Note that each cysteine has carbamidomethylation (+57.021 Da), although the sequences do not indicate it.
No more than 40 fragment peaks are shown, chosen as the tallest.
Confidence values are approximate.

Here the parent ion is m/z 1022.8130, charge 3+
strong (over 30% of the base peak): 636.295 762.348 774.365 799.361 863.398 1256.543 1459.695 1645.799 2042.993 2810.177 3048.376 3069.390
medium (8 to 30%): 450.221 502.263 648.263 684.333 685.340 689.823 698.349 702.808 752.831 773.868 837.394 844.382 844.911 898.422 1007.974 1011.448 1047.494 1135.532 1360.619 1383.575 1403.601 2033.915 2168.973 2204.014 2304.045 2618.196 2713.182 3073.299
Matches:
1. LLQM(+15.99)METPSPFSVSVFNDEVYWSDTK: more likely than not
2. LLQMM(+15.99)ETPSPFSVSVFNDEVYWSDTK: less likely
The peaks do not settle the modification site.
Explained peaks (top candidate): 450.221 y4, 636.295 y5, 799.361 y6, 898.422 y7, 1256.543 y10, 1403.601 y11, 2204.014 y19, 502.263 b4, 762.348 b6, 863.398 b7, 1047.494 b9, 2168.973 b19, 698.349 b6-CH4SO, 1360.619 b12-H2O, 1459.695 b13-H2O, 1645.799 b15-H2O

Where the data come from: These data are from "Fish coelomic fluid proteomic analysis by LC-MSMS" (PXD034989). Enzymatic digestion was performed using trypsin. The data come from timsTOF Pro.